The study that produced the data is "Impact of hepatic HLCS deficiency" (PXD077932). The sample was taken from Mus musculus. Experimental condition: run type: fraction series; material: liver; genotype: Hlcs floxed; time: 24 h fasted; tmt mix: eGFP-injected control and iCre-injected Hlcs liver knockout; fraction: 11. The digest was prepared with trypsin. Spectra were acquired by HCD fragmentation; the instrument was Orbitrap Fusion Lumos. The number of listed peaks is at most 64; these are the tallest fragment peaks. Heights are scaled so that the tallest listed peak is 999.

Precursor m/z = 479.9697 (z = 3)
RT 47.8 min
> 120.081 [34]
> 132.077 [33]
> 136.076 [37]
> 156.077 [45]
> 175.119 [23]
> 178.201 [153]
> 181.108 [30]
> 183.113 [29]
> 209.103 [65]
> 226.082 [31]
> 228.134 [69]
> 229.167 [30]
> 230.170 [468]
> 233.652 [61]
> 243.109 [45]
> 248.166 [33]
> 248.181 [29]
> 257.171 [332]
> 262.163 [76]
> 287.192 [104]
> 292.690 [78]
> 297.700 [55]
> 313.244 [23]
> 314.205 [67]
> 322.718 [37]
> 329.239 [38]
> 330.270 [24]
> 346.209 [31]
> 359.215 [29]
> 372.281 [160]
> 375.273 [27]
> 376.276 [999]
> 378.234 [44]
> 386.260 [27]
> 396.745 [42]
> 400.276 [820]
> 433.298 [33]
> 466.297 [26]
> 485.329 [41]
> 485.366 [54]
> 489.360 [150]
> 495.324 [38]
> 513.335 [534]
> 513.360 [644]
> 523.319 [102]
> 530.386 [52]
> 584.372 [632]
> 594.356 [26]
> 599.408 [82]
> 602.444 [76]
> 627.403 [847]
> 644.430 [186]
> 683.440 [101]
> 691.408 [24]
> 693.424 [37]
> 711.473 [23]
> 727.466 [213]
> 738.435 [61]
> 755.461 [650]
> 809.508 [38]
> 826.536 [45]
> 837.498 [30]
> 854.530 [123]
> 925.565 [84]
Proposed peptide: [TMT6plex]-GILNQVAHK[TMT6plex] (0.99)
Mods: a TMT 6/10/11-plex tag on the N-terminus and a TMT 6/10/11-plex tag on K9; Chemical formula: C59[13C]8H114N16[15N]2O16; Monoisotopic mass: 1436.8869 Da; Matched intensity: 80%; Cleavages seen: 8 of 8; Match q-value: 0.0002; Protein's organism: Mus musculus
Peaks accounted for: 181.11 [internal-AH-CO], 209.10 [internal-AH], 228.13 [internal-LN], 230.17 [whole tag], 243.11 [internal-NQ], 257.17 [y2++], 287.19 [b1], 292.69 [y3++], 372.28 [a2], 376.28 [y1], 400.28 [b2], 485.37 [a3], 495.32 [y2-H2O], 513.34 [y2], 513.36 [b3], 584.37 [y3], 599.41 [a4], 627.40 [b4], 683.44 [y4], 727.47 [a5], 738.44 [b5-NH3], 755.46 [b5], 826.54 [a6], 837.50 [b6-NH3], 854.53 [b6], 925.57 [b7]